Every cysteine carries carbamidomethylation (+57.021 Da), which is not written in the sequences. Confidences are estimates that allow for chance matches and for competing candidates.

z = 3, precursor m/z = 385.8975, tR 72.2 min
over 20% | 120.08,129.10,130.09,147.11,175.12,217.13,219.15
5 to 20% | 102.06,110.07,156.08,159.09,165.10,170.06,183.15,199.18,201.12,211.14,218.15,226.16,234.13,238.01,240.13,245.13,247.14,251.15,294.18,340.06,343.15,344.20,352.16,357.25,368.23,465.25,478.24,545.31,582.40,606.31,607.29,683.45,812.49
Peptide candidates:
- PFVETPKPIK [99%]
Modifications: none | Elemental formula: C56H90N12O14 | Monoisotopic mass: 1154.6699 Da | Error: +0.6 ppm | Explained intensity: 59% | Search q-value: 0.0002 | From protein: Titin (TTN, Q8WZ42) | Observed mass: 1154.671 Da | Termini: one end was not made by the enzyme | Residues the ladder does not order: P1-F2, P6-K7, P8-I9
Peak assignments:
immonium E: 102.06
immonium F: 120.08
y(1)-H2O+: 129.10
y(1)-NH3+: 130.09
y(1)+: 147.11
internal-PI-CO: 183.15
internal-PI: 211.14
a(2)+: 217.13
internal-FV-CO: 219.15
internal-PK: 226.16
b(2)+: 245.13
internal-FV: 247.14
b(3)+: 344.20
y(3)+: 357.25
y(5)+: 582.40
y(6)+: 683.45
y(7)+: 812.49

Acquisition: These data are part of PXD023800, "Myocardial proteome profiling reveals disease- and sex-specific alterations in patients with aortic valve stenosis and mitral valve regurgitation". Sample from Homo sapiens. The sample: run type: pooled QC; method: Q Exactive HF-X, label-free data-dependent acquisition, unfractionated. Enzyme: trypsin. Fragmentation | HCD.